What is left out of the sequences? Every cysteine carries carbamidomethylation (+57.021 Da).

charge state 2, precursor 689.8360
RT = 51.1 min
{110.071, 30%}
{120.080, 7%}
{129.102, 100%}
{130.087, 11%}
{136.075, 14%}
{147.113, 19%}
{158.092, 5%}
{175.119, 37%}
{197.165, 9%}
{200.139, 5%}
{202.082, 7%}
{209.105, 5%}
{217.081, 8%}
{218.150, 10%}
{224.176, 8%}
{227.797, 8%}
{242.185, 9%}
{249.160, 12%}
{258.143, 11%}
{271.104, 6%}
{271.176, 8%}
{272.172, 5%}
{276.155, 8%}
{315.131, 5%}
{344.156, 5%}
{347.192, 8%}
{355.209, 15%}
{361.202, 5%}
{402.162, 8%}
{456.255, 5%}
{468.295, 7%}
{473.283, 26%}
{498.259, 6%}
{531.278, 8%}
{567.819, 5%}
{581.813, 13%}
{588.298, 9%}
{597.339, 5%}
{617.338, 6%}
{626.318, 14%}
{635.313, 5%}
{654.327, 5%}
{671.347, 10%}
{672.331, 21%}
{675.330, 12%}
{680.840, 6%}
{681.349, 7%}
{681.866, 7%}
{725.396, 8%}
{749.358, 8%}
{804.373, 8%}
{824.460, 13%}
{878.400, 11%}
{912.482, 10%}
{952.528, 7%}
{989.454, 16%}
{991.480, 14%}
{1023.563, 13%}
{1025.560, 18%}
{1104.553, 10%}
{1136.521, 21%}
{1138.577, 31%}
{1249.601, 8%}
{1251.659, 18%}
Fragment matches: 110.071 immonium H | 158.092 y1-NH3 | 175.119 y1 | 202.082 b2 | 271.104 b3-H2O | 361.202 y2 | 498.259 y3 | 635.313 y4 | 749.358 y5 | 878.400 y6 | 991.480 y7
Putative peptide: NSSVLENHHWR
How sure: very high
Next best: n/a
Monoisotopic mass: 1377.6538 Da
Precursor mass error: +2.6 ppm
Matched intensity: 17%
Protein: High affinity 3',5'-cyclic-AMP phosphodiesterase 7A (Pde7a, P70453)
Location: 251-261
Organism: Mus musculus
Further peaks fit a co-eluting peptide: KLDAQVQELHAK, charge 2, m/z 690.39; its peaks: 147.113 y1 | 218.150 y2 | 242.185 b2 | 355.209 y3 | 468.295 y4 | 725.396 y6 | 824.460 y7 | 912.482 b8 | 1023.563 y9 | 1025.560 b9 | 1138.577 y10 | 1251.659 y11

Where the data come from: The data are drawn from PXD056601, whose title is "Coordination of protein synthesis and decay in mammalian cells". The sample originates from Mus musculus. FASP digestion (TCEP reduction, iodoacetamide alkylation, trypsin/LysC), C18 StageTip desalting; nanoLC on 50 cm C18 column, 150 min gradient, Orbitrap Exploris 480, data-dependent HCD acquisition, label-free quantification. Enzymatic digestion was performed using trypsin. Spectra from Orbitrap Exploris 480, fragmentation method HCD.